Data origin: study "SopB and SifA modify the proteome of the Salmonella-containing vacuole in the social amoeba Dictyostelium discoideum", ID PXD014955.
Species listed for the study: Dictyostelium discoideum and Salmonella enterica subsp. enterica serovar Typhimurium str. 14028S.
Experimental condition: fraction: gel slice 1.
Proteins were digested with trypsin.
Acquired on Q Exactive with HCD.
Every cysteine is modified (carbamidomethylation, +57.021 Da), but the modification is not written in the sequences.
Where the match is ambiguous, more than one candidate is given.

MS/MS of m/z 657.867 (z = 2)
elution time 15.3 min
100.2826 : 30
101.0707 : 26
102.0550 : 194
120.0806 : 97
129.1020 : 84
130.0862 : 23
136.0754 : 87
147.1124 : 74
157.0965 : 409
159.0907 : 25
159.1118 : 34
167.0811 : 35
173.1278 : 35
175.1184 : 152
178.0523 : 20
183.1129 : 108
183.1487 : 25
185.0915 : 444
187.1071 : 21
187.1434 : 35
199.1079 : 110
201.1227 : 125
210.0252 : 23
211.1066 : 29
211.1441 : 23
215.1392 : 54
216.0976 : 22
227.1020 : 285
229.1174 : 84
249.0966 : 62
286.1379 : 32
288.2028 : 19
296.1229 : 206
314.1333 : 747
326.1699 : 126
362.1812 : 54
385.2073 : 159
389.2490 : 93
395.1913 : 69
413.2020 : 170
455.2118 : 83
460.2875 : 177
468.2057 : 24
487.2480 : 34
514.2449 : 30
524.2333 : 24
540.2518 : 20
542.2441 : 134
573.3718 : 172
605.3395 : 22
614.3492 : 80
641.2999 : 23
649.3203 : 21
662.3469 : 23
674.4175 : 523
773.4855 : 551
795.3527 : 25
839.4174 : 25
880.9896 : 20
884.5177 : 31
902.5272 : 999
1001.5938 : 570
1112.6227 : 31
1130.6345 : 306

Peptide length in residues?
Length: 12 residues.

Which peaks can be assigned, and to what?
[(102.06, "E immonium"), (157.10, "a2"), (167.08, "b2-H2O"), (173.13, "internal VT-CO"), (175.12, "y1"), (183.11, "internal VT-H2O"), (185.09, "b2"), (187.14, "internal TL-CO"), (199.11, "internal PE-CO"), (201.12, "internal VT"), (211.11, "internal EV-H2O"), (215.14, "internal TL"), (227.10, "internal PE"), (229.12, "internal EV"), (286.14, "a3"), (288.20, "y2"), (296.12, "b3-H2O"), (314.13, "b3"), (326.17, "internal PEV"), (385.21, "a4"), (389.25, "y3"), (395.19, "b4-H2O"), (413.20, "b4"), (455.21, "internal PEVE"), (460.29, "y4"), (524.23, "b5-H2O"), (542.24, "b5"), (573.37, "y5"), (605.34, "y11-H2O²⁺"), (614.35, "y11²⁺"), (674.42, "y6"), (773.49, "y7"), (884.52, "y8-H2O"), (902.53, "y8"), (1001.59, "y9"), (1112.62, "y10-H2O"), (1130.63, "y10")]

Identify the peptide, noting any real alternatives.
1) SPEVEVTLATLR | 99%